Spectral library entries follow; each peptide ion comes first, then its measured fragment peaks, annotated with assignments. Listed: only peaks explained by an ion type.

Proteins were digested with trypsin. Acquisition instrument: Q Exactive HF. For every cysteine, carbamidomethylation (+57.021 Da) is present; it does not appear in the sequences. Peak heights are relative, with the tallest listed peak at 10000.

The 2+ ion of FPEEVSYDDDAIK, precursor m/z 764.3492
147.112,7352 y1 / 157.133,1077 internal AI-CO / 185.128,1212 internal AI / 199.107,2592 internal PE-CO / 217.133,1134 a2
227.102,6419 internal PE / 245.127,1154 b2 / 260.195,1184 y2 / 331.232,1145 y3 / 356.144,6331 internal PEE
446.260,1312 y4 / 503.214,1233 b4 / 561.283,1200 y5 / 690.810,6947 y12²⁺ / 839.373,4146 y7
926.405,10000 y8 / 1025.467,2674 y9 / 1154.511,2351 y10 / 1283.555,2965 y11
Confidence: 0.99

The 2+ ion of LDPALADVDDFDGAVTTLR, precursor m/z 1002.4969
169.097,4918 internal PA / 171.112,1897 internal AV / 175.118,10000 y1 / 185.128,852 internal AL / 201.123,5426 a2
215.138,2109 internal TL / 228.133,2026 internal GAV / 229.118,877 b2 / 282.179,2267 internal PAL / 284.124,1949 internal DPA
288.201,2058 y2 / 397.206,2412 b4 / 468.244,3455 internal PALAD / 717.423,5153 y7 / 832.452,2126 y8
888.444,3272 y17²⁺ / 979.523,1781 y9 / 980.521,1943 y9 M+1 / 1094.543,1713 y10 / 1209.570,6082 y11
1308.634,1714 y12 / 1423.667,2032 y13 / 1424.664,2076 y13 M+1 / 1494.706,6658 y14
Confidence: 0.99